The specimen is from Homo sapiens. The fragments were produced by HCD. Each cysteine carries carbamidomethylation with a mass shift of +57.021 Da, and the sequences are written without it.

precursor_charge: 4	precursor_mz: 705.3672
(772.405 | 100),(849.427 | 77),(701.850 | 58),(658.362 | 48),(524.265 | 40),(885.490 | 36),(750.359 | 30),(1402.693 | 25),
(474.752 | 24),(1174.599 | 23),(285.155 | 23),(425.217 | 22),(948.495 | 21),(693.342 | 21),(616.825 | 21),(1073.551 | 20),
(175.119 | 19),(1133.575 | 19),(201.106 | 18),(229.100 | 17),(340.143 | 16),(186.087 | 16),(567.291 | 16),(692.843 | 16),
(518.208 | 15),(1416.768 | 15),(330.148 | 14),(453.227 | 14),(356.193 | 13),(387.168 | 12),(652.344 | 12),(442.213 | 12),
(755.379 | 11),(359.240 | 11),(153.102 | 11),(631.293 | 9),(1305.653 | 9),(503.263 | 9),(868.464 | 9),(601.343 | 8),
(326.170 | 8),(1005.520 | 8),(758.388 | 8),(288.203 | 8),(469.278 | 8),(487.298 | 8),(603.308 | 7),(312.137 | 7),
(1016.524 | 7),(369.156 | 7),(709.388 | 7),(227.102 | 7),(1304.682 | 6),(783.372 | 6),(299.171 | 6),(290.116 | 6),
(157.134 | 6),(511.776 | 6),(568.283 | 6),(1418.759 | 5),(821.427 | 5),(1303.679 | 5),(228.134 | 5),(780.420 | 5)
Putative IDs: {"MAHIAPEVVGQVAIPMTGMINGNQAIR": "99%"}
Elemental formula: C121H204N36O35S3 | Calculated monoisotopic mass: 2817.4452 Da | Intensity explained: 92% | Source protein: Bcl-2-like protein 15 (BCL2L15, Q5TBC7) | Position in protein: 123-149 | Organism: Homo sapiens | Measured neutral mass: 2817.440 Da | Order not fixed by the main ion series: M1-H3, P6-E7, P15-M16
Assignments: y1 = 175.119 | GQ internal = 186.087 | PM-CO internal = 201.106 | PE internal = 227.102 | QV internal = 228.134 | PM internal = 229.100 | VGQ internal = 285.155 | y2 = 288.203 | MTG internal = 290.116 | QVA internal = 299.171 | PMT-H2O internal = 312.137 | PEV internal = 326.170 | PMT internal = 330.148 | b3 = 340.143 | GQVA internal = 356.193 | y3 = 359.240 | PMTG internal = 387.168 | b8^2+ = 425.217 | b4 = 453.227 | b9^2+ = 474.752 | y4 = 487.298 | b10^2+ = 503.263 | PMTGM internal = 518.208 | b5 = 524.265 | b11^2+ = 567.291 | y5 = 601.343 | b6-H2O = 603.308 | b12^2+ = 616.825 | PMTGMI internal = 631.293 | b13^2+ = 652.344 | y6 = 658.362 | y13-H2O^2+ = 692.843 | y13-NH3^2+ = 693.342 | y13^2+ = 701.850 | b7 = 750.359 | y7-NH3 = 755.379 | y14^2+ = 758.388 | y7 = 772.405 | a8 = 821.427 | b8 = 849.427 | y8-NH3 = 868.464 | y8 = 885.490 | b9 = 948.495 | b10 = 1005.520 | y9 = 1016.524 | y10 = 1073.551 | b11 = 1133.575 | y11 = 1174.599 | b13 = 1303.679 | b13 iso1 = 1304.682 | y13 = 1402.693 | b14 = 1416.768